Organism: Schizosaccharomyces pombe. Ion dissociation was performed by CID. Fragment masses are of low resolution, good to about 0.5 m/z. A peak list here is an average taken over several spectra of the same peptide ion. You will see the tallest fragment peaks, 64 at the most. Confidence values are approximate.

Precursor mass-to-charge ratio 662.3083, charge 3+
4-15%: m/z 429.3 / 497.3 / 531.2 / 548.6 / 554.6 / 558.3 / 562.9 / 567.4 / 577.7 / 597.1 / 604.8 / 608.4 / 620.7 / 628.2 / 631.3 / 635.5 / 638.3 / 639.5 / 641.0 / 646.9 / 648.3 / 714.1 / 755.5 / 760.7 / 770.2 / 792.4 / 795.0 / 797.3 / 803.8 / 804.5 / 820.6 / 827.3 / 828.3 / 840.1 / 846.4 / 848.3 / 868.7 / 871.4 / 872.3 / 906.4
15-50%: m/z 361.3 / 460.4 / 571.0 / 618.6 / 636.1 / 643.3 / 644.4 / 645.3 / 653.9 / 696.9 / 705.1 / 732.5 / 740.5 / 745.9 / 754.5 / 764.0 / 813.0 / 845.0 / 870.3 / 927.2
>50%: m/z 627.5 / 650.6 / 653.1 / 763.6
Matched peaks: 361.3 is y3 +ADR, 460.4 is y4 +V, 531.2 is y5 +A, 792.4 is y7 +M[Oxidation]N, 571.0 is y10²⁺ +M[Oxidation]NS, 627.5 is y11²⁺ +I, 770.2 is y14²⁺ +EGV, 872.3 is y16²⁺ +GF, 732.5 is b7, 763.6 is b14²⁺, 813.0 is b15²⁺ +V, 429.3 is b4-H2O
Sequence: ELGFEGVIM[Oxidation]NSM[Oxidation]NAVADR - 99%
Modified residues: oxidation on M9 and oxidation on M12; Backbone bonds with an ion: 8 of 17; Source protein: Probable argininosuccinate lyase (argx, P50514); Organism: Schizosaccharomyces pombe; Residues the ladder does not order: E1-L2, G3-F4, E5-V7, M9-S11, M12-N13, A16-R18